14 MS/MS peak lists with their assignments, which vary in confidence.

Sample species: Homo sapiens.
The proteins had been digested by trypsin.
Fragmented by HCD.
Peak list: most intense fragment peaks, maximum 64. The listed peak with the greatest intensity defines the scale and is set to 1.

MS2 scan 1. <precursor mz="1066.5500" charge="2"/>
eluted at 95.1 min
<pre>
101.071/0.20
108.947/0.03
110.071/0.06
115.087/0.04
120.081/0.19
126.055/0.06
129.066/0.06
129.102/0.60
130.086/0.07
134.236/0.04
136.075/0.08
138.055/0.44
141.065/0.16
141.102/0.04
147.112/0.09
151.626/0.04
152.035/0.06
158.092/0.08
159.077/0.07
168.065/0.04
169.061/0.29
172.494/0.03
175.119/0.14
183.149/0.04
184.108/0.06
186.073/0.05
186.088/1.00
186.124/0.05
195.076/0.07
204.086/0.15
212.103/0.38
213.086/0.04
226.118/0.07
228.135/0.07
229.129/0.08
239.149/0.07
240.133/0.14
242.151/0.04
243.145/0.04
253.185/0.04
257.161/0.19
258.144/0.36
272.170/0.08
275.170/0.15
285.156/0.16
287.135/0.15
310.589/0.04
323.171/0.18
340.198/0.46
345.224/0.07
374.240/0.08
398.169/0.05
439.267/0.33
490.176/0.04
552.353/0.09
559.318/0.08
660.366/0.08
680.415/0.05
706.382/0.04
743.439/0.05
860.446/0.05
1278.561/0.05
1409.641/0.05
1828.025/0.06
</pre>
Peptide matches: {"ANVPNKVIQC[+57.0215]FAETGQVQK via the M+1 peak": "60%", "ANVPN[+0.9840]KVIQC[+57.0215]FAETGQVQK": "20%", "ANVPNKVIQ[+0.9840]C[+57.0215]FAETGQVQK": "5%"}
Protein: Clathrin heavy chain 1 (CLTC, Q00610)
Peak labels, assuming the first: 101.071 is immonium Q | 120.081 is immonium F | 129.102 is y_1-H2O+ | 130.086 is y_1-NH3+ | 147.112 is y_1+ | 158.092 is a_2+ | 169.061 is b_2-NH3+ | 186.088 is b_2+ | 257.161 is a_3+ | 258.144 is y_2-NH3+ | 275.170 is y_2+ | 285.156 is b_3+ | 287.135 is int. TGQ | 340.198 is int. PNK | 374.240 is y_3+ | 439.267 is int. VPNK | 552.353 is int. PNKVI | 559.318 is y_5+ | 660.366 is y_6+ | 706.382 is b_7-NH3+ | 860.446 is y_8+

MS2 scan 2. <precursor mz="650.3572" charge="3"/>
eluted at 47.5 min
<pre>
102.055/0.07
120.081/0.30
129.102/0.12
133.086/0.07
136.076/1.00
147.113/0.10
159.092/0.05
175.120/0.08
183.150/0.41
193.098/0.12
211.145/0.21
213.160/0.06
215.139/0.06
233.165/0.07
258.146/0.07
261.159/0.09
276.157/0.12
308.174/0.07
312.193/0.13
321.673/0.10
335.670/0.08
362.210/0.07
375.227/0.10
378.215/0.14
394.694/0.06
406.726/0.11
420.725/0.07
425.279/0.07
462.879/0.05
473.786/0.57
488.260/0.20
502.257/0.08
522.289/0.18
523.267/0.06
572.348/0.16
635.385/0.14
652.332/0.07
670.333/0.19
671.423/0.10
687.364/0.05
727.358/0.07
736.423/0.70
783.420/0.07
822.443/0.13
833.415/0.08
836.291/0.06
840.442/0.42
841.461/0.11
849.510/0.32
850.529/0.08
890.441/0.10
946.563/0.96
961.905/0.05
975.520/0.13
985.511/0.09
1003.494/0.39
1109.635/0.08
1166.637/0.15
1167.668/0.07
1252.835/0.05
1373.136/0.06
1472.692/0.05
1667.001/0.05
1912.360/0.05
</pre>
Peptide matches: {"[+42.0106]-KHSQFIGYPITLFVEK": "99%"}
Calculated monoisotopic mass: 1948.0458 Da | Matched intensity: 78% | Stretches of unproven order: K1-H2, S3-Q4
Peak labels: 102.055 is immonium E | 120.081 is immonium F | 129.102 is y_1-H2O+ | 136.076 is immonium Y | 147.113 is y_1+ | 183.150 is int. PI-CO | 211.145 is int. PI | 215.139 is int. IT | 233.165 is int. FI-CO | 258.146 is y_2-H2O+ | 261.159 is int. FI | 276.157 is y_2+ | 308.174 is b_2+ | 312.193 is int. PIT | 335.670 is b_5++ | 362.210 is int. TLF | 375.227 is y_3+ | 420.725 is b_7++ | 425.279 is int. PITL | 473.786 is y_8++ | 502.257 is b_8++ | 522.289 is y_4+ | 523.267 is b_4+ | 572.348 is int. PITLF | 635.385 is y_5+ | 652.332 is b_5-H2O+ | 670.333 is b_5+ | 736.423 is y_6+ | 783.420 is b_6+ | 822.443 is b_7-H2O+ | 840.442 is b_7+ | 849.510 is y_7+ | 946.563 is y_8+ | 1003.494 is b_8+ | 1109.635 is y_9+ | 1166.637 is y_10+

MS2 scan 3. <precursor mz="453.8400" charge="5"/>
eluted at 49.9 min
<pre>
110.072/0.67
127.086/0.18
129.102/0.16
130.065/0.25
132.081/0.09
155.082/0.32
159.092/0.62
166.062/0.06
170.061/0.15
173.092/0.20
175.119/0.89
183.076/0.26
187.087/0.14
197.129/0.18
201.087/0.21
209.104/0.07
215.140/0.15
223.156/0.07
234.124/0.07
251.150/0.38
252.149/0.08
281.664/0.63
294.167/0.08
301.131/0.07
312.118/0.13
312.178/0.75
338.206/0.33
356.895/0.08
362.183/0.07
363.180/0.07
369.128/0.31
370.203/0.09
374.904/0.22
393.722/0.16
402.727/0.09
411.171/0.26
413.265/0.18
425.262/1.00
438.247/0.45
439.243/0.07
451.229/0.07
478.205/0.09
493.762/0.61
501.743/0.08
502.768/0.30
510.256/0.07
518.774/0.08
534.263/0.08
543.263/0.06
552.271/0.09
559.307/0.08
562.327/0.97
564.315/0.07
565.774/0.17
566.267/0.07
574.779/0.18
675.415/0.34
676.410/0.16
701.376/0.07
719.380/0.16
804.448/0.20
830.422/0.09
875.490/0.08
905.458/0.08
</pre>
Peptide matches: {"GPAHDKLWNQLEAEIHLHR via the M+1 peak": "90%"}
Calculated monoisotopic mass: 2263.1610 Da | Matched intensity: 73% | Protein: Golgi-associated PDZ and coiled-coil motif-containing protein (GOPC, Q9HD26) | Stretches of unproven order: G1-P2, A3-H4, K6-L7
Peak labels: 110.072 is immonium H | 127.086 is a_2+ | 155.082 is b_2+ | 159.092 is immonium W | 173.092 is int. EA-CO | 175.119 is y_1+ | 183.076 is int. EA-H2O | 201.087 is int. EA | 209.104 is int. AH | 223.156 is int. IH-CO | 251.150 is int. IH | 281.664 is y_4++ | 294.167 is y_2-H2O+ | 301.131 is int. WN | 312.178 is y_2+ | 338.206 is y_5++ | 363.180 is b_4+ | 393.722 is y_6-H2O++ | 402.727 is y_6++ | 425.262 is y_3+ | 438.247 is y_7++ | 451.229 is int. AEIH | 478.205 is b_5+ | 493.762 is y_8-H2O++ | 501.743 is b_9-NH3++ | 502.768 is y_8++ | 510.256 is b_9++ | 559.307 is y_9++ | 562.327 is y_4+ | 565.774 is b_10-NH3++ | 701.376 is b_7-H2O+ | 719.380 is b_7+ | 804.448 is y_6+ | 875.490 is y_7+ | 905.458 is b_8+

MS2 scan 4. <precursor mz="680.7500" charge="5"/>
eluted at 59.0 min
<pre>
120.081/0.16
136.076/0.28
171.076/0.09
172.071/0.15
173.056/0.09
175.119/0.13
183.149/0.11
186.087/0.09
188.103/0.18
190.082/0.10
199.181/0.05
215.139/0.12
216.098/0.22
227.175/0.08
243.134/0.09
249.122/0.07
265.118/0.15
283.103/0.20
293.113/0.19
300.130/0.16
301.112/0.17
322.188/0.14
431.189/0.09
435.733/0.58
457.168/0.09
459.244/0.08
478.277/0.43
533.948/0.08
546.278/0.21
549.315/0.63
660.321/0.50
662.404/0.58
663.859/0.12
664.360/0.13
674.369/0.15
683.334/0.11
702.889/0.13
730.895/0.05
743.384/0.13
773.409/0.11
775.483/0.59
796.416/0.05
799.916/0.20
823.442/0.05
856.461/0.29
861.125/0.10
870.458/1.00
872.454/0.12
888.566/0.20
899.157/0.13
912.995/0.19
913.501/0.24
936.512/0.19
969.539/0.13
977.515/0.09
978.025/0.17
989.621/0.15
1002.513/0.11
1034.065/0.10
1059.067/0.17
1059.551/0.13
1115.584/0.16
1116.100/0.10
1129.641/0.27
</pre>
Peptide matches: {"N[+0.9840]GQYELIIQLHEKEQHVQDIIPINSHFR": "30%", "NGQYELIIQLHEKEQ[+0.9840]HVQDIIPINSHFR": "15%", "NGQYELIIQLHEKEQHVQ[+0.9840]DIIPINSHFR": "15%", "NGQYELIIQLHEKEQHVQDIIPINSHFR via the M+1 peak": "10%"}
Peak labels, assuming the first: 120.081 is immonium F | 136.076 is immonium Y | 173.056 is b_2+ | 175.119 is y_1+ | 283.103 is b_3-H2O+ | 301.112 is b_3+ | 322.188 is y_2+ | 435.733 is y_7++ | 459.244 is y_3+ | 546.278 is y_4+ | 660.321 is y_5+ | 773.409 is y_6+ | 861.125 is y_21+++ | 870.458 is y_7+ | 936.512 is y_23+++

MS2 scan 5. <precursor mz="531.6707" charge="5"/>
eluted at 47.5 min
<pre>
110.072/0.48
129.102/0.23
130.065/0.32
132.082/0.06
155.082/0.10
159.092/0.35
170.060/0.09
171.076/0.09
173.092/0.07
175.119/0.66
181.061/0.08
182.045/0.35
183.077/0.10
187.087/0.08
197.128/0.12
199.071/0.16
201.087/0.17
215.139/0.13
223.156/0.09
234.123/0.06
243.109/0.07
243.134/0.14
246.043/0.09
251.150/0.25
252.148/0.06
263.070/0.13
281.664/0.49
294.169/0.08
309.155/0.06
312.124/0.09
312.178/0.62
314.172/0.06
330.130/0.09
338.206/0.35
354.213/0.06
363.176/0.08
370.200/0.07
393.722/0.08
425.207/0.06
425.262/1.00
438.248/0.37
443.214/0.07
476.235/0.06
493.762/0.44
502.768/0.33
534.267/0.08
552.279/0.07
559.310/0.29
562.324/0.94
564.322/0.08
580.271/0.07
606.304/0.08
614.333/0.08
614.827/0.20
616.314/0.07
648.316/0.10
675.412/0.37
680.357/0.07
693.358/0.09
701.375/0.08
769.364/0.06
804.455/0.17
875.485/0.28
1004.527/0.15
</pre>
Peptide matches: {"DM[+15.9949]KGPAHDKLWNQLEAEIHLHR": "99%"}
Calculated monoisotopic mass: 2653.3183 Da | Matched intensity: 77% | Protein: Golgi-associated PDZ and coiled-coil motif-containing protein (GOPC, Q9HD26) | Stretches of unproven order: D1-M2, K3-W11, N12-Q13
Peak labels: 110.072 is immonium H | 155.082 is int. GP | 159.092 is immonium W | 173.092 is int. EA-CO | 175.119 is y_1+ | 183.077 is int. EA-H2O | 199.071 is b_2-CH4SO+ | 201.087 is int. EA | 215.139 is int. LE-CO | 223.156 is int. IH-CO | 243.109 is int. NQ | 243.134 is int. LE | 251.150 is int. IH | 263.070 is b_2+ | 281.664 is y_4++ | 294.169 is y_2-H2O+ | 312.178 is y_2+ | 314.172 is int. LEA | 330.130 is int. EAE | 338.206 is y_5++ | 354.213 is int. KGPA | 363.176 is int. GPAH | 393.722 is y_6-H2O++ | 425.262 is y_3+ | 438.248 is y_7++ | 443.214 is int. LEAE | 493.762 is y_8-H2O++ | 502.768 is y_8++ | 552.279 is b_6-CH4SO+ | 559.310 is y_9++ | 562.324 is y_4+ | 614.333 is y_10-H2O++ | 614.827 is y_10-NH3++ | 648.316 is b_11++ | 680.357 is y_11++ | 769.364 is b_13++ | 804.455 is y_6+ | 875.485 is y_7+ | 1004.527 is y_8+

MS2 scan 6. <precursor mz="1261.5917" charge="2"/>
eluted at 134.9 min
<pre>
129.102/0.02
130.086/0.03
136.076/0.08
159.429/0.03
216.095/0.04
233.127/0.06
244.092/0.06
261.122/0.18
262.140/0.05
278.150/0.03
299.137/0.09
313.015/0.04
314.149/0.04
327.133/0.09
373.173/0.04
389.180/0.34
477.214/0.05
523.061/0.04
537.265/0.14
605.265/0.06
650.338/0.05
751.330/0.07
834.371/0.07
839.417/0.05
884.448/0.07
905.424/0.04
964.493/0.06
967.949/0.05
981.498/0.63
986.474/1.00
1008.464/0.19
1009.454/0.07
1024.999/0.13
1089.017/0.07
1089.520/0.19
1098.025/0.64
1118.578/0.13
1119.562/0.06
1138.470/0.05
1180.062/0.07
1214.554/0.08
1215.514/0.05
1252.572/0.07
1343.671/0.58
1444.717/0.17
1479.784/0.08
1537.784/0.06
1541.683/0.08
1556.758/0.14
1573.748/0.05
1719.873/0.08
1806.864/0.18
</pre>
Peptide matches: {"YYPYQSFQTPQHPSFLFQDK via the M+1 peak": "90%"}
Calculated monoisotopic mass: 2520.1750 Da | Matched intensity: 56% | Protein: Galectin-3-binding protein (LGALS3BP, Q08380) | Stretches of unproven order: P3-Q5, S6-Q8, P10-H12, S14-L16, F17-Q18, D19-K20
Peak labels: 129.102 is y_1-H2O+ | 130.086 is y_1-NH3+ | 136.076 is immonium Y | 216.095 is int. QS | 233.127 is int. YP-CO | 244.092 is int. QD | 261.122 is int. YP | 262.140 is y_2+ | 299.137 is a_2+ | 327.133 is b_2+ | 373.173 is y_3-NH3+ | 389.180 is int. PYQ | 537.265 is y_4+ | 884.448 is y_7+ | 981.498 is y_8+ | 1089.017 is y_18-H2O++ | 1089.520 is y_18-NH3++ | 1098.025 is y_18++ | 1252.572 is prec-NH3++ | 1343.671 is y_11+ | 1444.717 is y_12+ | 1806.864 is y_15+

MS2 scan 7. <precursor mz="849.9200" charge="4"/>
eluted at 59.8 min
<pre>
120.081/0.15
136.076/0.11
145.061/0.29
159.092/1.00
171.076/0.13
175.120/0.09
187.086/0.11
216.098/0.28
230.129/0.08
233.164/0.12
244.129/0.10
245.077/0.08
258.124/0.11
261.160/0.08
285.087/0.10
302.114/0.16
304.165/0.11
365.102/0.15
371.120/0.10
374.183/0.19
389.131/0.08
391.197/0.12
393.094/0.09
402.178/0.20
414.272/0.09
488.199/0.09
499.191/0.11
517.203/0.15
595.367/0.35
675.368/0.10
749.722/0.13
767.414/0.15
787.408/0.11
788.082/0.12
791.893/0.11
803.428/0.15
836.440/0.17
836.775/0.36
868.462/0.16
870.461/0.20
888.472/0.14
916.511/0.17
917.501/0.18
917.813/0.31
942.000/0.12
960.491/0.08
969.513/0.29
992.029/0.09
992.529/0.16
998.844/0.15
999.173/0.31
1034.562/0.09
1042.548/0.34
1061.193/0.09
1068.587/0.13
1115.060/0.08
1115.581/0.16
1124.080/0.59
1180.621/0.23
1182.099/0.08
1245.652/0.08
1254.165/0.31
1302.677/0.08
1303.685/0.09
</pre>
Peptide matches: {"SGAWDESGVFIYTTSNHIKYAVTTGDHGIIR via the M+1 peak": "90%"}
Calculated monoisotopic mass: 3394.6582 Da | Matched intensity: 76% | Protein: Coatomer subunit alpha (COPA, P53621) | Stretches of unproven order: S1-G2, E6-S7, T14-K19, Y20-A21, G25-D26, H27-I30
Peak labels: 120.081 is immonium F | 136.076 is immonium Y | 145.061 is b_2+ | 159.092 is immonium W | 175.120 is y_1+ | 216.098 is b_3+ | 230.129 is int. AW-CO | 233.164 is int. FI-CO | 244.129 is int. SGV | 245.077 is int. DE | 258.124 is int. AW | 261.160 is int. FI | 302.114 is int. WD | 304.165 is int. GVF | 374.183 is a_4+ | 389.131 is int. DESG | 391.197 is int. SGVF | 402.178 is b_4+ | 499.191 is b_5-H2O+ | 517.203 is b_5+ | 595.367 is y_5+ | 749.722 is y_20+++ | 767.414 is y_7+ | 787.408 is y_21+++ | 836.440 is y_22+++ | 836.775 is y_22+++ isotope | 868.462 is y_8+ | 888.472 is y_24+++ | 960.491 is y_26+++ | 969.513 is y_9+ | 992.029 is y_18++ | 992.529 is y_18++ isotope | 998.844 is y_27+++ | 999.173 is y_27+++ isotope | 1042.548 is y_19++ | 1068.587 is y_10+ | 1115.060 is y_20-H2O++ | 1115.581 is y_20-NH3++ | 1124.080 is y_20++ | 1180.621 is y_21++ | 1245.652 is y_22-NH3++ | 1254.165 is y_22++ | 1302.677 is y_12+ | 1303.685 is y_23++

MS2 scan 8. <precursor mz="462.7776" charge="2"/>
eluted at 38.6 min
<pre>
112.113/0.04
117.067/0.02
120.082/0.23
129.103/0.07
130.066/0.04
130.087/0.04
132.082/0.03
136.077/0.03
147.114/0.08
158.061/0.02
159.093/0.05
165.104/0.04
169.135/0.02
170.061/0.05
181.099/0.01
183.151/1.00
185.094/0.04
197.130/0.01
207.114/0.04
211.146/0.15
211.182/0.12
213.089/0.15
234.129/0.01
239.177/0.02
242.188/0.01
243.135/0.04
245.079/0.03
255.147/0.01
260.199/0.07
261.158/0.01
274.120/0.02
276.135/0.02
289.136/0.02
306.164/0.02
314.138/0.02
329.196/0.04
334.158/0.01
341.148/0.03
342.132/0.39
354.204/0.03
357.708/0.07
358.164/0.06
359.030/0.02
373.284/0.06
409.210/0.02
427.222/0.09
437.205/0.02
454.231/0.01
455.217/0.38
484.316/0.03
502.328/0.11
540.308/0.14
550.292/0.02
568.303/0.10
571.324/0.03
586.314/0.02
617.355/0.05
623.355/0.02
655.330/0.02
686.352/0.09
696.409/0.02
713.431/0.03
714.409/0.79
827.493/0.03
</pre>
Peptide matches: {"PIPDQ[+0.9840]LLK": "99%"}
Calculated monoisotopic mass: 923.5328 Da | Matched intensity: 71% | Protein: 3-hydroxyanthranilate 3,4-dioxygenase (HAAO, P46952) | Stretches of unproven order: none
Peak labels: 129.103 is y_1-H2O+ | 130.087 is y_1-NH3+ | 147.114 is y_1+ | 183.151 is a_2+ | 185.094 is int. PD-CO | 211.146 is b_2+ | 213.089 is int. PD | 242.188 is y_2-H2O+ | 243.135 is int. Q[+0.9840]L | 245.079 is int. DQ[+0.9840] | 260.199 is y_2+ | 342.132 is int. PDQ[+0.9840] | 357.708 is y_6++ | 358.164 is int. DQ[+0.9840]L | 373.284 is y_3+ | 455.217 is int. IPDQ[+0.9840] | 484.316 is y_4-H2O+ | 502.328 is y_4+ | 568.303 is int. PDQ[+0.9840]LL | 617.355 is y_5+ | 714.409 is y_6+ | 827.493 is y_7+

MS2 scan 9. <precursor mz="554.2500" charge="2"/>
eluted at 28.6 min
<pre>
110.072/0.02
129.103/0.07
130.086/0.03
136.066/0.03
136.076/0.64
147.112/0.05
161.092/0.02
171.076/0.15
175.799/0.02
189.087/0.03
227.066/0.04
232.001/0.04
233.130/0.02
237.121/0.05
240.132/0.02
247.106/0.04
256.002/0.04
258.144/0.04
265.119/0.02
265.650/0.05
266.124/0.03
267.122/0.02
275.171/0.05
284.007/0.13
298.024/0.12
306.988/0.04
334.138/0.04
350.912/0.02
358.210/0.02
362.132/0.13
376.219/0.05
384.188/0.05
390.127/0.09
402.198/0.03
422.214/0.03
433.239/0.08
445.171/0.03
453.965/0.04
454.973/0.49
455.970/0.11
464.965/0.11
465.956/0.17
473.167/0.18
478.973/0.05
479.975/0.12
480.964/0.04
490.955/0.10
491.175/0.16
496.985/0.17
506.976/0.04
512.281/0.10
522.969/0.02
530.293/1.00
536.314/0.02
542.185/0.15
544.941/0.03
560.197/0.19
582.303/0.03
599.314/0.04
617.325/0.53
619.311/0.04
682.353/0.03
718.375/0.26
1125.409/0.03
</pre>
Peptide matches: {"[-17.0265]-QDYTSPGTQK": "99%"}
Calculated monoisotopic mass: 1106.4880 Da | Matched intensity: 63% | Protein: Transcription initiation factor TFIID subunit 2 (TAF2, Q6P1X5) | Stretches of unproven order: Q1-D2
Peak labels: 129.103 is y_1-H2O+ | 130.086 is y_1-NH3+ | 136.076 is immonium Y | 147.112 is y_1+ | 161.092 is int. TS-CO | 171.076 is int. TS-H2O | 189.087 is int. TS | 227.066 is b_2+ | 237.121 is int. YT-CO | 247.106 is int. YT-H2O | 258.144 is y_2-NH3+ | 265.119 is int. YT | 265.650 is y_5++ | 275.171 is y_2+ | 358.210 is y_3-H2O+ | 362.132 is a_3+ | 376.219 is y_3+ | 384.188 is int. PGTQ | 390.127 is b_3+ | 433.239 is y_4+ | 473.167 is b_4-H2O+ | 491.175 is b_4+ | 512.281 is y_5-H2O+ | 530.293 is y_5+ | 560.197 is b_5-H2O+ | 599.314 is y_6-H2O+ | 617.325 is y_6+ | 718.375 is y_7+

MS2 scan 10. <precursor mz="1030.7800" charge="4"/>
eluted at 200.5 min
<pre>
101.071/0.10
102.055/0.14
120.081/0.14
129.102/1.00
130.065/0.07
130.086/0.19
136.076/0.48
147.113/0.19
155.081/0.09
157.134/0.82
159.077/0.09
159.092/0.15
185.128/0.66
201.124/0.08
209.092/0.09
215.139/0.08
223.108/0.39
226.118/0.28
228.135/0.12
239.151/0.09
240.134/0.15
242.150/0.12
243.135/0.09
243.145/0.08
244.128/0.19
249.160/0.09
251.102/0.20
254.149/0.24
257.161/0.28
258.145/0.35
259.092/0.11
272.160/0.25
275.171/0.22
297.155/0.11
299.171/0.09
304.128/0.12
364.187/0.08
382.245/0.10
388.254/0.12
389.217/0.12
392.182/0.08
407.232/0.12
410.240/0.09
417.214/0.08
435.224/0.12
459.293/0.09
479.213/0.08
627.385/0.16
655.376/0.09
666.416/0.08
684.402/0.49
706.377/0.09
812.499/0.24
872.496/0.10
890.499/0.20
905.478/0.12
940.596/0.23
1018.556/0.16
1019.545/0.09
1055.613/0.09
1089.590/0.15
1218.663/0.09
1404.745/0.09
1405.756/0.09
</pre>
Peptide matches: {"LASYLDKVQALEEANNDLENKIQDWYDKKGPAAIQK via the M+1 peak": "40%", "LASYLDKVQALEEANNDLEN[+0.9840]KIQDWYDKKGPAAIQK": "15%", "LASYLDKVQALEEANN[+0.9840]DLENKIQDWYDKKGPAAIQK": "15%", "LASYLDKVQALEEAN[+0.9840]NDLENKIQDWYDKKGPAAIQK": "10%"}
Peak labels, assuming the first: 101.071 is immonium Q | 102.055 is immonium E | 129.102 is y_1-H2O+ | 130.086 is y_1-NH3+ | 136.076 is immonium Y | 147.113 is y_1+ | 155.081 is int. GP | 157.134 is a_2+ | 159.077 is int. AS | 159.092 is immonium W | 185.128 is b_2+ | 215.139 is int. LE-CO | 223.108 is int. SY-CO | 226.118 is int. GPA | 228.135 is int. VQ | 240.134 is int. PAA | 242.150 is int. IQ | 243.135 is int. LE | 243.145 is int. NK | 244.128 is int. DK | 251.102 is int. SY | 254.149 is b_3-H2O+ | 257.161 is y_2-H2O+ | 258.145 is y_2-NH3+ | 259.092 is int. EE | 272.160 is b_3+ | 275.171 is y_2+ | 297.155 is int. GPAA | 299.171 is int. VQA | 364.187 is int. SYL | 388.254 is y_3+ | 392.182 is int. YLD | 407.232 is a_4+ | 417.214 is b_4-H2O+ | 435.224 is b_4+ | 459.293 is y_4+ | 479.213 is int. SYLD | 627.385 is y_6+ | 684.402 is y_7+ | 812.499 is y_8+ | 872.496 is b_8-H2O+ | 890.499 is b_8+ | 940.596 is y_9+ | 1018.556 is b_9+ | 1055.613 is y_10+ | 1089.590 is b_10+ | 1404.745 is y_12+ | 1405.756 is y_12+ isotope

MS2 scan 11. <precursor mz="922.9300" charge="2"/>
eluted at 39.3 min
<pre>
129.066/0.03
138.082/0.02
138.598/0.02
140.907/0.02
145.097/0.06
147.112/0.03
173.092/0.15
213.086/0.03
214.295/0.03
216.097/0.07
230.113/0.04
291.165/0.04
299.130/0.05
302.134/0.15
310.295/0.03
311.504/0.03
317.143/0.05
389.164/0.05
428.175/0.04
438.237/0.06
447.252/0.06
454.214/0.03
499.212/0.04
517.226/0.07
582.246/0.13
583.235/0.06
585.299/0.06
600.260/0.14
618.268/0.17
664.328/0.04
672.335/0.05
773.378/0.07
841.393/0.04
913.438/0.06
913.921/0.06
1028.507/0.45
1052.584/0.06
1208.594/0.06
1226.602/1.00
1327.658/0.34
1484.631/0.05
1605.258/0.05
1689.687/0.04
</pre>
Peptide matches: {"TAESQTPTPSATSFFSGK via the M+1 peak": "90%"}
Calculated monoisotopic mass: 1842.8636 Da | Matched intensity: 80% | Protein: Double-stranded RNA-specific adenosine deaminase (ADAR, P55265) | Stretches of unproven order: T1-A2, P7-T8, S10-A11, S16-G17
Peak labels: 145.097 is a_2+ | 147.112 is y_1+ | 173.092 is b_2+ | 216.097 is int. SQ | 230.113 is int. QT | 291.165 is y_3+ | 302.134 is b_3+ | 317.143 is int. SQT | 389.164 is b_4+ | 438.237 is y_4+ | 499.212 is b_5-H2O+ | 517.226 is b_5+ | 585.299 is y_5+ | 600.260 is b_6-H2O+ | 618.268 is b_6+ | 664.328 is y_13++ | 672.335 is y_6+ | 773.378 is y_7+ | 913.438 is b_9+ | 913.921 is prec-NH3++ | 1028.507 is y_10+ | 1208.594 is y_12-H2O+ | 1226.602 is y_12+ | 1327.658 is y_13+

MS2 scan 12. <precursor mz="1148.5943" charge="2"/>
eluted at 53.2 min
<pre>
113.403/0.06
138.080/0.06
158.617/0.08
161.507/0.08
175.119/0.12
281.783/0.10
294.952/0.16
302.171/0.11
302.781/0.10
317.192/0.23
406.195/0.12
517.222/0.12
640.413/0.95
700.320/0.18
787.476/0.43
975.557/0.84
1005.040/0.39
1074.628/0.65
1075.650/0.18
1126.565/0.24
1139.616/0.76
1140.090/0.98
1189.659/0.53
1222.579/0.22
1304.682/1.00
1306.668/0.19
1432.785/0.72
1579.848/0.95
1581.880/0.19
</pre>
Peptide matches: {"TGETQSLFKDDVSTFPLIAAR": "99%"}
Calculated monoisotopic mass: 2295.1747 Da | Matched intensity: 75% | Protein: Transcription initiation factor TFIID subunit 8 (TAF8, Q7Z7C8) | Stretches of unproven order: T1-E3, T4-Q5, S6-L7, S13-T14, P16-I18
Peak labels: 175.119 is y_1+ | 317.192 is y_3+ | 517.222 is b_5+ | 640.413 is y_6+ | 700.320 is b_7-NH3+ | 787.476 is y_7+ | 975.557 is y_9+ | 1005.040 is y_18++ | 1074.628 is y_10+ | 1140.090 is prec-NH3++ | 1189.659 is y_11+ | 1304.682 is y_12+ | 1432.785 is y_13+ | 1579.848 is y_14+

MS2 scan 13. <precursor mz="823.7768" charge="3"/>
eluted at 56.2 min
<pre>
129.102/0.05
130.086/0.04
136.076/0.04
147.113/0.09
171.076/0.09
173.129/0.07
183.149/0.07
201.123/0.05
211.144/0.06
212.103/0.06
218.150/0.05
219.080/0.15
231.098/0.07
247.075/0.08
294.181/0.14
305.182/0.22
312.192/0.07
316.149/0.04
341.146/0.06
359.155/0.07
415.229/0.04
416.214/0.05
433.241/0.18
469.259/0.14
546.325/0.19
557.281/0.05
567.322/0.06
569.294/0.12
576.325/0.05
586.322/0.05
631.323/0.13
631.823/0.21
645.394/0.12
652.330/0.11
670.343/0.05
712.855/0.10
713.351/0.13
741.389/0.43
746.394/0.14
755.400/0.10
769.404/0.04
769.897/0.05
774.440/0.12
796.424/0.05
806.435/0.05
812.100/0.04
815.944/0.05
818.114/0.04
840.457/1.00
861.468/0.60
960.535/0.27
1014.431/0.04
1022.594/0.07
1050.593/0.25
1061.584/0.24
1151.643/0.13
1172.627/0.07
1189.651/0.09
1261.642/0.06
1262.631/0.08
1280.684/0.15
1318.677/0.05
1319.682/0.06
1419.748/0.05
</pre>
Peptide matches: {"VALRGEDVPLTEQTVSQ[+0.9840]VLQSAK": "99%"}
Calculated monoisotopic mass: 2468.3122 Da | Matched intensity: 77% | Protein: Coatomer subunit zeta-1 (COPZ1, P61923) | Stretches of unproven order: V1-D7
Peak labels: 129.102 is y_1-H2O+ | 130.086 is y_1-NH3+ | 147.113 is y_1+ | 183.149 is int. PL-CO | 201.123 is y_2-NH3+ | 211.144 is int. PL | 218.150 is y_2+ | 231.098 is int. TE | 294.181 is int. PLT-H2O | 305.182 is y_3+ | 312.192 is int. PLT | 316.149 is int. VSQ[+0.9840] | 341.146 is int. TEQ-H2O | 359.155 is int. TEQ | 415.229 is y_4-H2O+ | 416.214 is y_4-NH3+ | 433.241 is y_4+ | 469.259 is b_9++ | 546.325 is y_5+ | 567.322 is b_11-H2O++ | 569.294 is int. PLTEQ | 576.325 is b_11++ | 586.322 is y_11-H2O++ | 645.394 is y_6+ | 670.343 is int. PLTEQT | 741.389 is b_7+ | 746.394 is b_14-H2O++ | 755.400 is b_14++ | 774.440 is y_7+ | 796.424 is b_15-NH3++ | 806.435 is y_15-H2O++ | 840.457 is b_8+ | 861.468 is y_8+ | 960.535 is y_9+ | 1022.594 is a_10+ | 1050.593 is b_10+ | 1061.584 is y_10+ | 1151.643 is b_11+ | 1189.651 is y_11+ | 1280.684 is b_12+ | 1318.677 is y_12+ | 1319.682 is y_12+ isotope

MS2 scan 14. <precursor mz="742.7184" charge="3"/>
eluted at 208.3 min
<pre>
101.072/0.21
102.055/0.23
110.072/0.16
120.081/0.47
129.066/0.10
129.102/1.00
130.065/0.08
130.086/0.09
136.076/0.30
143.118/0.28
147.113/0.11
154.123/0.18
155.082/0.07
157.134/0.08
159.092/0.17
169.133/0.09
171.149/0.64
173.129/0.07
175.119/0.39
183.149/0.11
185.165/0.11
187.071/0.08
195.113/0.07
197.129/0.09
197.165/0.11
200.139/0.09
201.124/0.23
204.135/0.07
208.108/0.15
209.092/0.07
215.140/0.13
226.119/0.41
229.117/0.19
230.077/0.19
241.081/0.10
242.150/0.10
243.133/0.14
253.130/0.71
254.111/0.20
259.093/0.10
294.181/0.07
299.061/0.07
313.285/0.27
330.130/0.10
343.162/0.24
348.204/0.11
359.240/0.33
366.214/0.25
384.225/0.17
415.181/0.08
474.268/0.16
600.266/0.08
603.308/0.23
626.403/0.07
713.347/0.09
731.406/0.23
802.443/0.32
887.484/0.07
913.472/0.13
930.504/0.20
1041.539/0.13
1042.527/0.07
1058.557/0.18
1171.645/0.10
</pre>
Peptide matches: {"[+42.0106]-NKLNDLEDALQQAKEDLAR": "98%"}
Calculated monoisotopic mass: 2225.1288 Da | Matched intensity: 27% | Protein: Keratin, type II cytoskeletal 1 (KRT1, P04264) | Stretches of unproven order: N1-A9, L17-A18
Peak labels: 101.072 is immonium Q | 102.055 is immonium E | 129.066 is a_1+ | 175.119 is y_1+ | 343.162 is int. LND | 359.240 is y_3+ | 474.268 is y_4+ | 603.308 is y_5+ | 731.406 is y_6+ | 802.443 is y_7+ | 913.472 is y_8-NH3+ | 930.504 is y_8+ | 1041.539 is y_9-NH3+ | 1058.557 is y_9+ | 1171.645 is y_10+